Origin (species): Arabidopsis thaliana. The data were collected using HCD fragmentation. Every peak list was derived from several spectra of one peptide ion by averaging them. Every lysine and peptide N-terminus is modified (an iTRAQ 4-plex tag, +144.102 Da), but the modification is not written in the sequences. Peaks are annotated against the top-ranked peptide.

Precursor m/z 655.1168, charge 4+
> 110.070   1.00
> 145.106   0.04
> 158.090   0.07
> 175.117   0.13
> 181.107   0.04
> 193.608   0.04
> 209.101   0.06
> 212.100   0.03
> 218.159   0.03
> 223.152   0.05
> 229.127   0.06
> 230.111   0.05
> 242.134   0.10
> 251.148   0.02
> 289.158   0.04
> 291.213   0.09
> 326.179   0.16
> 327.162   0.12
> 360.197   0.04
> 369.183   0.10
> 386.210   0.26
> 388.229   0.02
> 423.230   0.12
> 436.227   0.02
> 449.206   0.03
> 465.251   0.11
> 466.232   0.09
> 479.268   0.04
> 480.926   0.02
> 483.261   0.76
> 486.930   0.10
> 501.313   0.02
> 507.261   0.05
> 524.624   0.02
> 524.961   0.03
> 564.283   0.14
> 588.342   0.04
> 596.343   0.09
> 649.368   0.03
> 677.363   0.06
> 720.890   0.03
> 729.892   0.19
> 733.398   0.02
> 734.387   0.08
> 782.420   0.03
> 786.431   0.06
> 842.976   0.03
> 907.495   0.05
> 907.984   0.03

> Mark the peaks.
imm. H = 110.070; cleaved tag = 145.106; y1-17 = 158.090; y1 = 175.117; internal-AH-28 = 181.107; y4^2 = 193.608; internal-AH = 209.101; internal-PGG = 212.100; a1 = 218.159; internal-HI-28 = 223.152; y5^2 = 242.134; internal-HI = 251.148; y3 = 289.158; b2 = 360.197; y4-17 = 369.183; y4 = 386.210; internal-KD = 388.229; b7^2 = 436.227; y5-17 = 466.232; a3 = 479.268; y5 = 483.261; b11^3 = 486.930; internal-IKD = 501.313; b3 = 507.261; b12^3 = 524.624; b12^3 M+1 = 524.961; b4 = 564.283; internal-SIKD = 588.342; y6 = 596.343; a5 = 649.368; b5 = 677.363; b11-18^2 = 720.890; b11^2 = 729.892; y7 = 733.398; b6 = 734.387; b12^2 = 786.431; b13^2 = 842.976; b14^2 = 907.495; b14^2 M+1 = 907.984

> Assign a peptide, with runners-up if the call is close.
TNFGIGHSIKDLLEAHIPPGGR
Reliability: near certain, 99%
Next best: n/a